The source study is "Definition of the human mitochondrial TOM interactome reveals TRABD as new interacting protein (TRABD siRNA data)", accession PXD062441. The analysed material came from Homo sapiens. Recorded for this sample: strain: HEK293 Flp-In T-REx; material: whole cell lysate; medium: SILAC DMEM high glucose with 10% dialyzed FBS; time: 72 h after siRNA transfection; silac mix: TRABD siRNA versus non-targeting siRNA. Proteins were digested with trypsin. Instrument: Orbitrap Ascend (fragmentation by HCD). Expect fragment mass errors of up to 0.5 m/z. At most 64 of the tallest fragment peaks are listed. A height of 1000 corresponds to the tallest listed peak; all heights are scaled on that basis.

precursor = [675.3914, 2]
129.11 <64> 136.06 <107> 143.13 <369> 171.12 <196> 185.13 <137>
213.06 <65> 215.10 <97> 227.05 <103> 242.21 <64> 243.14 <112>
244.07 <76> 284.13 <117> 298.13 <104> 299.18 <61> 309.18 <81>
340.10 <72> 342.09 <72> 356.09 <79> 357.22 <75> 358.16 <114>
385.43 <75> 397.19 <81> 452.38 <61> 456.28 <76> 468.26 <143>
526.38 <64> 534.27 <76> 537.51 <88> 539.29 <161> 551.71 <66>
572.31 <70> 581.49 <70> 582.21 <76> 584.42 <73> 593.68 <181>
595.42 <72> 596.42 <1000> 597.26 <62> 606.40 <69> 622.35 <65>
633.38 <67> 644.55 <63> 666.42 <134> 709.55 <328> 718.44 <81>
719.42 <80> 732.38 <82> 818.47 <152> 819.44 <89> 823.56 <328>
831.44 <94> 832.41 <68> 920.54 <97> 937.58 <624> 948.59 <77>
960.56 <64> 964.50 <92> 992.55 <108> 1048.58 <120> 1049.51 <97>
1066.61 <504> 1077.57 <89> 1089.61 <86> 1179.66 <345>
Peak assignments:
y1 +R(+10.01): 185.13
y2 +L: 298.13
y3 +V: 397.19
y4 +A: 468.26
y5 +A: 539.29
y6 +G: 596.42
y7 +L: 709.55
y8 +N: 823.56
y9 +N: 937.58
y10 +E: 1066.61
y11 +L: 1179.66
b2 +AV: 171.12
b3 +L: 284.13
y9-NH3: 920.54
y10-H2O: 1048.58
a2: 143.13
parent-H2O²⁺: 666.42
y6 M+1: 597.26
y10-H2O M+1: 1049.51
Candidate peptides:
  AVLENNLGAAVLR(+10.01) | 0.99
Formula: C52[13C]6H102N14[15N]4O18; Theoretical neutral mass: 1348.7702 Da; Explained intensity: 57%; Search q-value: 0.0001; Neutral mass: 1348.768 Da; Order not shown by the fragments: A1-V2